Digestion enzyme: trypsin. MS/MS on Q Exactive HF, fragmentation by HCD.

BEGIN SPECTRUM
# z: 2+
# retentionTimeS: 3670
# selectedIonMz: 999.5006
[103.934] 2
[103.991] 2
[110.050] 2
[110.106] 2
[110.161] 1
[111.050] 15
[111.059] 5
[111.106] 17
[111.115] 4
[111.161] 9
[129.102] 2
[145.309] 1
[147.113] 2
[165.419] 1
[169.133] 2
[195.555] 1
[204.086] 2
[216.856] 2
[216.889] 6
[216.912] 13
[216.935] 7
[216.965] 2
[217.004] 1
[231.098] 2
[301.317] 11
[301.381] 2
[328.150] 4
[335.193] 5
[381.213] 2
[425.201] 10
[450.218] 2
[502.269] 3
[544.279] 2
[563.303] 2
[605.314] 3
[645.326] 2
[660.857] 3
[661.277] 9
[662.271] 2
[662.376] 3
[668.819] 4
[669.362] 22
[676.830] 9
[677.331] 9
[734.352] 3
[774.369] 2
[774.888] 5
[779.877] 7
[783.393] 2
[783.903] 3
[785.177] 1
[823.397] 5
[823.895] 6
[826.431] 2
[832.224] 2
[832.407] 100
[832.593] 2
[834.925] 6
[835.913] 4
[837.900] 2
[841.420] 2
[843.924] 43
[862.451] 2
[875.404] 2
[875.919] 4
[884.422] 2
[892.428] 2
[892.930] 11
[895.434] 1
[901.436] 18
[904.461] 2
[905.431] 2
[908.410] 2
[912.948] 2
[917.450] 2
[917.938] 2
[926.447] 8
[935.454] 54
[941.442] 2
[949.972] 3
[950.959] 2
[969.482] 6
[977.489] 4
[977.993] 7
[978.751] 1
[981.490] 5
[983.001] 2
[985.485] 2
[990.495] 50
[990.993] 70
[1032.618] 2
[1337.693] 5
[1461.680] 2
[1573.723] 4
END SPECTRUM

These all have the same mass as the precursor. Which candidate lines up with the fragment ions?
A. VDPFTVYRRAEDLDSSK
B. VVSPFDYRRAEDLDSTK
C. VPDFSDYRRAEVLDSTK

Choose C, VPDFSDYRRAEVLDSTK. Matched ions (b and y): 4 for A, 11 for B and 16 for C.

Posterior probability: 0.99
Interpreted peaks: 129.102 (y(1)-H2O), 147.113 (y(1)), 169.133 (a(2)), 335.193 (y(3)), 450.218 (y(4)), 563.303 (y(5)), 660.857 (y(11)-NH3++), 661.277 (b(6)), 662.376 (y(6)), 668.819 (b(11)++), 669.362 (y(11)++), 774.888 (b(13)++), 823.397 (b(14)-H2O++), 823.895 (b(14)-NH3++), 832.407 (b(14)++), 834.925 (y(14)-H2O++), 843.924 (y(14)++), 862.451 (y(8)), 875.919 (b(15)++), 892.428 (y(15)-H2O++), 892.930 (y(15)-NH3++), 901.436 (y(15)++), 917.450 (b(16)-H2O++), 917.938 (b(16)-NH3++), 926.447 (b(16)++), 941.442 (y(16)-NH3++), 949.972 (y(16)++), 990.495 (parent-H2O++), 990.993 (parent-NH3++)